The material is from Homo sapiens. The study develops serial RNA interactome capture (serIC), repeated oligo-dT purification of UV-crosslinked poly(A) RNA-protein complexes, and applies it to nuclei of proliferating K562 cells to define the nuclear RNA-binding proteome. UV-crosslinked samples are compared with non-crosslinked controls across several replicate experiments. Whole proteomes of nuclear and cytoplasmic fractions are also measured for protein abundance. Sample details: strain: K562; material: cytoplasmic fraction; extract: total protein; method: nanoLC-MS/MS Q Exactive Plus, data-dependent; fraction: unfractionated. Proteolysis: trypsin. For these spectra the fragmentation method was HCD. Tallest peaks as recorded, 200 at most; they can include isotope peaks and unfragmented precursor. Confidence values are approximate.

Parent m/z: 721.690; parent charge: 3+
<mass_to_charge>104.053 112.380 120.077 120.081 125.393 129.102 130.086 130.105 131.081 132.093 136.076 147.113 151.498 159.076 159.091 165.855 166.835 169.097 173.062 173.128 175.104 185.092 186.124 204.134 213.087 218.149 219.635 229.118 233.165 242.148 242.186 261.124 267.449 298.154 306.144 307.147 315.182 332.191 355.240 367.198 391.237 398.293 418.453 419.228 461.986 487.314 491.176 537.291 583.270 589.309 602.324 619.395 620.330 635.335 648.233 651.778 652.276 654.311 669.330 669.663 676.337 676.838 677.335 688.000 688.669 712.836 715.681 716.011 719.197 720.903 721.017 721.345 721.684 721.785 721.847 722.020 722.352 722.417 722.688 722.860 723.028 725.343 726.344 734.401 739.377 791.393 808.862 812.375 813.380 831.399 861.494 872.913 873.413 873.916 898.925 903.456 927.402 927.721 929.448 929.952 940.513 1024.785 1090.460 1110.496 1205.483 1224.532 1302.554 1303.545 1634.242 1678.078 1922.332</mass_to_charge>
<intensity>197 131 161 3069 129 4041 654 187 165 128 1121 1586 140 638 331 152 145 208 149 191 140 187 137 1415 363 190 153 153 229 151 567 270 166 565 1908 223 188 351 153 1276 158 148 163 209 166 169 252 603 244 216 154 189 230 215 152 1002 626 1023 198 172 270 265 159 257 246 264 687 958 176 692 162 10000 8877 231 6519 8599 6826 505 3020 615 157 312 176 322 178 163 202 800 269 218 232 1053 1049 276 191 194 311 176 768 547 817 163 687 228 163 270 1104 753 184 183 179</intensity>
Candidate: TGFLKWKPDYDSAASEYGK
Confidence: 90%
Next best: nothing close
Modified residues: none; Molecular formula: C100H143N23O31; Theoretical neutral mass: 2162.0320 Da; Matched intensity: 67%; From protein: Gamma-soluble NSF attachment protein (NAPG, Q99747); Location: 22-40; Precursor neutral mass: 2162.048 Da
Identified fragments: imm F (120.081), y1-H2O (129.102), y1-NH3 (130.086), y1-H2O M+1 (130.105), a2 (131.081), imm Y (136.076), y1 (147.113), b2 (159.076), imm W (159.091), int. PD-CO (185.092), y2-H2O (186.124), y2 (204.134), int. PD (213.087), int. LK (242.186), b3 (306.144), b3 M+1 (307.147), int. KW (315.182), y3 (367.198), b4 (419.228), int. PDYD (491.176), b9^2 (537.291), y5 (583.270), y12^2 (651.778), y12^2 M+1 (652.276), y6 (654.311), b11^2 (676.337), b11^2 M+1 (676.838), b11^2 M+2 (677.335), y18^3 (688.000), precursor-H2O^3 (715.681), precursor-H2O^3 M+1 (716.011), precursor^3 (721.684), precursor^3 M+1 (722.020), precursor^3 M+2 (722.352), precursor^3 M+3 (722.688), y7 (725.343), y7 M+1 (726.344), y14^2 (808.862), y8 (812.375), y8 M+1 (813.380), b7 (861.494), y15^2 (872.913), y15^2 M+1 (873.413), y15^2 M+2 (873.916), b16^2 (898.925), y9 (927.402), y16^2 (929.448), y16^2 M+1 (929.952), y10 (1090.460), y11 (1205.483), y12 (1302.554)